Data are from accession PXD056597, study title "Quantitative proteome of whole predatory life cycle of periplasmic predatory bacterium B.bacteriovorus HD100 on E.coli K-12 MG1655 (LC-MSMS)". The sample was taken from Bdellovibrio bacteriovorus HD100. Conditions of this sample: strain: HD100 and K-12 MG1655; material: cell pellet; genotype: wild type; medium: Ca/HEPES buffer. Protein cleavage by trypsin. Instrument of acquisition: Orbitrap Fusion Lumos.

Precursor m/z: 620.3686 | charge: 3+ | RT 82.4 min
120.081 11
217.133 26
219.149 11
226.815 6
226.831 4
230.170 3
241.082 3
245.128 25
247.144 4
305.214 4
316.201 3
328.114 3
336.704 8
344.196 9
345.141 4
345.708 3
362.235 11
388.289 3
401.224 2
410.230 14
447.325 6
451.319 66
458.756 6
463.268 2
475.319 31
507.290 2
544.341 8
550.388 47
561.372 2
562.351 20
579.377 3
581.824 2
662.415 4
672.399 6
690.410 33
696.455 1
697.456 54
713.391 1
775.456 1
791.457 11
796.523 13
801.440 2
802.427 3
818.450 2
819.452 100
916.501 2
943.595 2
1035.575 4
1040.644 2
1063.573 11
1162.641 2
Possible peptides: {"[TMTpro]-GISQEPFVFVK[TMTpro]": "confident"}
Mods: a TMTpro tag on the N-terminus and a TMTpro tag on K11
Elemental formula: C76[13C]14H141N15[15N]4O22
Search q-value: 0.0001
Species: Bdellovibrio bacteriovorus
Precursor neutral mass: 1858.084 Da
Order not fixed by the main ion series: none
Ions assigned: {"y1": 451.319, "y2": 550.388, "y3": 697.456, "y4": 796.523, "y5": 943.595, "y6": 1040.644, "b1": 362.235, "b2": 475.319, "b3": 562.351, "b4": 690.410, "b5": 819.452, "b6": 916.501, "b7": 1063.573, "b8": 1162.641, "b3-H2O": 544.341, "b4-H2O": 672.399, "b5-H2O": 801.440, "b5-NH3": 802.427, "a2": 447.325, "a4": 662.415, "a5": 791.457, "a7": 1035.575, "internal PF-CO": 217.133, "internal FV-CO": 219.149, "internal PF": 245.128, "internal FV": 247.144, "internal PFV": 344.196, "internal SQE": 345.141, "immonium F": 120.081, "tag ion": 305.214}